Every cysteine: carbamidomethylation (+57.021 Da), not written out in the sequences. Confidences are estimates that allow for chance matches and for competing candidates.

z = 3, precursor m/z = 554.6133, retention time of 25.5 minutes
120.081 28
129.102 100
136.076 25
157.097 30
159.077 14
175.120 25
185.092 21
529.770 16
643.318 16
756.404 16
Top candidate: GVTTVGGNGYLEHTTR (90%)
Molecular formula: C70H112N22O25 | Calculated mass: 1660.8169 Da | Share of listed intensity explained: 73% | Bond coverage: 4 of 15 | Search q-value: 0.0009 | Measured neutral mass: 1660.818 Da
Fragment assignments:
- a2, 129.10
- imm(Y), 136.08
- b2, 157.10
- y1, 175.12
- y5, 643.32
- y6, 756.40

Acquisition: The sample material stems from Microbacterium sp. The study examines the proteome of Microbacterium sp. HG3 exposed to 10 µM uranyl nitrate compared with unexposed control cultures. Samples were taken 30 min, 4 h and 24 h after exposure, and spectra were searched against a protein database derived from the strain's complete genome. Sample conditions: strain: HG3. Digest: trypsin. Spectrometer: Q Exactive HF.